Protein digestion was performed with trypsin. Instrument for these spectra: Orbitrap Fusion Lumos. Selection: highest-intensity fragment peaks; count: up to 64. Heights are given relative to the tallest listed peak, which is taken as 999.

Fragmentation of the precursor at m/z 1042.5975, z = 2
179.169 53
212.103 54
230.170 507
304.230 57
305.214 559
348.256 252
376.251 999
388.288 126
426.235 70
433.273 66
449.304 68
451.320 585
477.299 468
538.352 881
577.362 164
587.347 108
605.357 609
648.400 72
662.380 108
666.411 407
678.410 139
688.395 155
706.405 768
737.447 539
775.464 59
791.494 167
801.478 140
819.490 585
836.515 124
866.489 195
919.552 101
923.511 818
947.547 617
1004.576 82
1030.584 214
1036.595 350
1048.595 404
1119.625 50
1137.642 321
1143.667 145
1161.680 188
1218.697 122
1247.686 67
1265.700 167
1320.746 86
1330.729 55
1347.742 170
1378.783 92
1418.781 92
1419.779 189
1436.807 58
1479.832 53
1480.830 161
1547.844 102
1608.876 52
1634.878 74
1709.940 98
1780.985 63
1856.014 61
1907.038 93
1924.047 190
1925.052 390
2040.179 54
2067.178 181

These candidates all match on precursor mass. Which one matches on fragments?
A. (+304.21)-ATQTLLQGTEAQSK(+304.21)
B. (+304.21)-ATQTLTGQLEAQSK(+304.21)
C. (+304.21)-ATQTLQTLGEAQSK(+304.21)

C, i.e. (+304.21)-ATQTLQTLGEAQSK(+304.21). Matching the b and y ions to the spectrum gives 16 for A, 16 for B and 22 for C.

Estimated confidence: very high
Explained peaks: 451.32 [y1]; 538.35 [y2]; 666.41 [y3]; 737.45 [y4]; 866.49 [y5]; 923.51 [y6]; 1036.60 [y7]; 1137.64 [y8]; 1265.70 [y9]; 1378.78 [y10]; 1479.83 [y11]; 376.25 [b1]; 477.30 [b2]; 605.36 [b3]; 706.41 [b4]; 819.49 [b5]; 947.55 [b6]; 1048.60 [b7]; 1161.68 [b8]; 1218.70 [b9]; 1347.74 [b10]; 1418.78 [b11]; 648.40 [y3-18]; 1119.63 [y8-18]; 1247.69 [y9-18]; 587.35 [b3-18]; 688.40 [b4-18]; 801.48 [b5-18]; 1030.58 [b7-18]; 1143.67 [b8-18]; 348.26 [a1]; 449.30 [a2]; 577.36 [a3]; 678.41 [a4]; 791.49 [a5]; 919.55 [a6]; 305.21 [whole tag]